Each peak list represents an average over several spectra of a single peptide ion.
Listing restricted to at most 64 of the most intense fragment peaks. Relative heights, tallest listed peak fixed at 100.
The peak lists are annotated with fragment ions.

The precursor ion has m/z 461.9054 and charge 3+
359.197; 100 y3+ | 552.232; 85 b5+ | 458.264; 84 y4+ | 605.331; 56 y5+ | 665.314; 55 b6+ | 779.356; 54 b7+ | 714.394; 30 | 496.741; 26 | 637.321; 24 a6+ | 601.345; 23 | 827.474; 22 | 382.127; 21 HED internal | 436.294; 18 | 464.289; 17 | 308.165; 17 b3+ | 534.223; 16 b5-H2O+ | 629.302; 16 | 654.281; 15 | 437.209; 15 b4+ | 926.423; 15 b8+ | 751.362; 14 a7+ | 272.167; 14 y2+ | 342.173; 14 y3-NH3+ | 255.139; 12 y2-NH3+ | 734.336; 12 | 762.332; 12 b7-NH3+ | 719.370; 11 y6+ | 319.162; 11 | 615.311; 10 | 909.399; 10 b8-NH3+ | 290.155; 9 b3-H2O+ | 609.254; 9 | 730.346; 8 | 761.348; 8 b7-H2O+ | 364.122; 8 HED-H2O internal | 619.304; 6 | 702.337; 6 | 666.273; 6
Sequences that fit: {"GLHEDLNFVSPR": "99%"}
Modifications: none
Chemical formula: C61H94N18O19
Theoretical neutral mass: 1382.6943 Da

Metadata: The sample under study is from Zea mays. Ion dissociation was performed by CID.